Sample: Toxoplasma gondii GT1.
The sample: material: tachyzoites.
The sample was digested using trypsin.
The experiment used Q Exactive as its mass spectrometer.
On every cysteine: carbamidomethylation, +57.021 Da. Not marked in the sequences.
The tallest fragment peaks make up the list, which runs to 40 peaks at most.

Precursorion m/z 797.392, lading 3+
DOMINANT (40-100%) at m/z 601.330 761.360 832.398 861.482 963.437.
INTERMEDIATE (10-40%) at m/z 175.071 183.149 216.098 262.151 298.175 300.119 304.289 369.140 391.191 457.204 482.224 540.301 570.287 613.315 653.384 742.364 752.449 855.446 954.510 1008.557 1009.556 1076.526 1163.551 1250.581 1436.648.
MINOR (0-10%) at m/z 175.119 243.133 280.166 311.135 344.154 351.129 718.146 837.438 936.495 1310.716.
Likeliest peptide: DSPSLIELVWSSIMACPIESR
Certainty: 0.99
Modified residues: only the fixed ones; Backbone bonds with an ion: 15 of 20; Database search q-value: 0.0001; Protein: Actin like protein ALP1 (TGGT1_219280, A0A125YSC0); Position in protein: 299-319
Assigned peaks:
* 175.119 = y1
* 262.151 = y2
* 391.191 = y3
* 601.330 = y5
* 761.360 = y6
* 832.398 = y7
* 963.437 = y8
* 482.224 = y8²⁺
* 1076.526 = y9
* 1163.551 = y10
* 1250.581 = y11
* 1436.648 = y12
* 300.119 = b3
* 613.315 = b6
* 742.364 = b7
* 855.446 = b8
* 954.510 = b9
* 369.140 = b4-H2O
* 837.438 = b8-H2O
* 936.495 = b9-H2O
* 175.071 = a2
* 243.133 = int IE
* 280.166 = int PSL-H2O
* 298.175 = int PSL
* 540.301 = int PSLIE
* 653.384 = int PSLIEL